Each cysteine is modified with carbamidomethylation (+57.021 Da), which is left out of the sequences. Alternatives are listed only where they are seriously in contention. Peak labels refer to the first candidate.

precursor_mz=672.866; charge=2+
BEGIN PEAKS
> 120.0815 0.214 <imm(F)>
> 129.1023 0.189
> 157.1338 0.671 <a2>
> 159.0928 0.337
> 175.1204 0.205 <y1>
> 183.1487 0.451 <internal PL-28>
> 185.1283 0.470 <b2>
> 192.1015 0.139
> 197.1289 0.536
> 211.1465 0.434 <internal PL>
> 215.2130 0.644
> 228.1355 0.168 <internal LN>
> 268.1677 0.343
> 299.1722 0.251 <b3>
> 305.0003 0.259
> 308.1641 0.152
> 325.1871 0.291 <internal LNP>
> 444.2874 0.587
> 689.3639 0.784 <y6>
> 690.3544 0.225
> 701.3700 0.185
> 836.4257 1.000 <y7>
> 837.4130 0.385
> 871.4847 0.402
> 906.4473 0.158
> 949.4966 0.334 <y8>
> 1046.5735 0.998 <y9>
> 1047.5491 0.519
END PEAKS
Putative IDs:
#1 ALNPLFGTENLR (confidence 0.99)
Modifications: none
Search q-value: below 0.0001
From protein: Uncharacterized oxidoreductase Rv2298 (Rv2298, P9WQA7)
Protein positions: 220-231
Protein's organism: Mycobacterium tuberculosis

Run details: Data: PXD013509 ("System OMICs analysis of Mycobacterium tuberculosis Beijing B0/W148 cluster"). Material from Mycobacterium tuberculosis was analysed. Cells grown statically in Middlebrook 7H9 with OADC, bead-beating lysis, SDS/DTT, 1D SDS-PAGE, in-gel trypsin digestion (fractionated or total load), C18 cleanup; nano-LC C18 with Q Exactive HF, data-dependent top-25 HCD. Sample conditions: material: cells; medium: Middlebrook 7H9 with OADC; extract: whole-cell lysate, in-gel trypsin digest. Enzymatic digestion was performed using trypsin.